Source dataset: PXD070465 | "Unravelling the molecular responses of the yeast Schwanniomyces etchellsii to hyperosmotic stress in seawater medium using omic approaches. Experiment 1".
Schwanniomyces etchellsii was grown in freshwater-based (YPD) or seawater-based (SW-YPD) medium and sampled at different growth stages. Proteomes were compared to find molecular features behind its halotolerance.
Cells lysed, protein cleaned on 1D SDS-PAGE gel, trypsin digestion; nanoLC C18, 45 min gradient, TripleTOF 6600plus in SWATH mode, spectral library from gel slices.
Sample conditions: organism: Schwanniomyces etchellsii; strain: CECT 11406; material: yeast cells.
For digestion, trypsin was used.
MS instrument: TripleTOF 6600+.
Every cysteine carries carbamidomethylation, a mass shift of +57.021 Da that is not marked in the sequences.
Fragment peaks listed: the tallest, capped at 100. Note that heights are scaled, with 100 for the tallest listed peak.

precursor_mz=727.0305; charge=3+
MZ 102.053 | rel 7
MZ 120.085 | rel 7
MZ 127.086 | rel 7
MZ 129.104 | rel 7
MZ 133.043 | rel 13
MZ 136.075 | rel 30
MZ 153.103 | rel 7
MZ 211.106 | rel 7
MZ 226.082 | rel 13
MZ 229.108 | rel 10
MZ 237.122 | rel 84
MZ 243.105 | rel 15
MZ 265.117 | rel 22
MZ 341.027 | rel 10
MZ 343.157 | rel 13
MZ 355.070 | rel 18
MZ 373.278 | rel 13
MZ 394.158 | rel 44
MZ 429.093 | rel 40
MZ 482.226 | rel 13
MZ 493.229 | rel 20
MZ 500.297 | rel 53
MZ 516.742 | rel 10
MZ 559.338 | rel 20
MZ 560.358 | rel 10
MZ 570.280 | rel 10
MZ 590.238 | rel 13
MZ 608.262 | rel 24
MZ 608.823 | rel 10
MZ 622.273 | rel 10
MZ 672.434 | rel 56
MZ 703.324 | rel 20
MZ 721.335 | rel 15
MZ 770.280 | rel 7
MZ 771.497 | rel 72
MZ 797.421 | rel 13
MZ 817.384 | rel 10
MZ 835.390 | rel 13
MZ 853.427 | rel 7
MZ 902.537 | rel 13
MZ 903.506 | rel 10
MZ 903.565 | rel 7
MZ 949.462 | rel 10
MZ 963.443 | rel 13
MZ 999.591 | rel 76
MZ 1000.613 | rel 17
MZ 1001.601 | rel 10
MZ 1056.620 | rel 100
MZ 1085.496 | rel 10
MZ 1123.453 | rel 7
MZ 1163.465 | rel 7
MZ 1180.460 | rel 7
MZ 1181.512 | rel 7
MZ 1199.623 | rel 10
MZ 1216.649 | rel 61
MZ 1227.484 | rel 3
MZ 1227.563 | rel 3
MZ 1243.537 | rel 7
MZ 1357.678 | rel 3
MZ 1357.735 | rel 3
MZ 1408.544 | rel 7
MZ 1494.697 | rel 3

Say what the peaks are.
373.278 y3, 559.338 y5, 672.434 y6, 771.497 y7, 902.537 y8, 999.591 y9, 500.297 y9^2, 1056.620 y10, 1216.649 y11, 608.823 y11^2, 265.117 b2, 394.158 b3, 493.229 b4, 608.262 b5, 721.335 b6, 835.390 b7, 963.443 b8, 1123.453 b9, 1199.623 y11-NH3, 949.462 y17-NH3^2, 590.238 b5-H2O, 703.324 b6-H2O, 817.384 b7-H2O, 1163.465 b10-NH3, 237.122 a2, 133.043 imm C(cam), 136.075 imm Y

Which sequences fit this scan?
* TYEVDLNQCGPMVLDAILK - very strong, 99%

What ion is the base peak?
The ion observed at m/z 1056.620 is y10. It represents the last 10 residues (GPMVLDAILK), charge 1+.

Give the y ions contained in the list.
y3, y5, y6, y7, y8, y9, y10 and y11.